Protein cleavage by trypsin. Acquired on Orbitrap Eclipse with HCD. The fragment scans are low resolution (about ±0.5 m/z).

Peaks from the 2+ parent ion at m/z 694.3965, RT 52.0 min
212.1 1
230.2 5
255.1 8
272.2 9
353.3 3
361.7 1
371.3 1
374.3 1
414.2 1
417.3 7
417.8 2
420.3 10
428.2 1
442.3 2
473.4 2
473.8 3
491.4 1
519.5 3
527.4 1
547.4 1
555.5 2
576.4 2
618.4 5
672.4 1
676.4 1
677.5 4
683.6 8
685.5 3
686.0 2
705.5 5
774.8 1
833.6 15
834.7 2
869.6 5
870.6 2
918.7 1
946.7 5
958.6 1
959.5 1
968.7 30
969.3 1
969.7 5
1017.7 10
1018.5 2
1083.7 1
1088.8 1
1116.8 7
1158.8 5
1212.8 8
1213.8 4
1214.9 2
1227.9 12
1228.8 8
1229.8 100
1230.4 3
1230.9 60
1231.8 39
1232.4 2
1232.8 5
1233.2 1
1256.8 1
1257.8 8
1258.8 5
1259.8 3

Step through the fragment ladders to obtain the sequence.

With a charge of 2+, the precursor at m/z 694.3965 amounts to 1386.778 Da as a neutral molecule.

y ladder (C-terminus first), start = water + proton (19.018):
y2 272.2: +253.2 = a gap that fits P + R (order open)
y 555.5: +283.3 = a gap that fits P + W (order open)
y 683.6: +128.1 = Q
y 869.6: +186.0 = a gap that fits W, or A + D, or E + G, or S + V (order open)
y 968.7: +99.1 = V
Spacing between the final y ion and MH+: 419.1 = D with the terminal +304.21

b ladder, read from the N-terminal end, beginning with a proton (1.007):
b1 420.3: +419.3 = D with the terminal +304.21
b2 519.5: +99.2 = V
b 705.5: +186.0 = a gap that fits W, or A + D, or E + G, or S + V (order open)
b 833.6: +128.1 = Q
b 946.7: +113.1 = L/I
b 1017.7: +71.0 = A
b 1116.8: +99.1 = V
b 1213.8: +97.0 = P
What remains between the final b ion and the whole peptide (MH+, less water)? 156.0 = R

From these steps alone: (+304.21)-DV{186.0}QLAVPR. Leu and Ile weigh the same, so both are written L.

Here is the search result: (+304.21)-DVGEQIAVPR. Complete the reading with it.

Gap 186.0 -> GE (186.064)
Total: 1386.779 Da calculated, 1386.778 Da from the precursor.

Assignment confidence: near certain
Identified fragments:
255.1,y2-17
272.2,y2
420.3,b1
519.5,b2
555.5,y5
677.5,a4
683.6,y6
685.5,p-18^2+
705.5,b4
833.6,b5
834.7,b5 isotope
869.6,y8
870.6,y8 isotope
946.7,b6
968.7,y9
1017.7,b7
1116.8,b8
1213.8,b9
1214.9,b9 isotope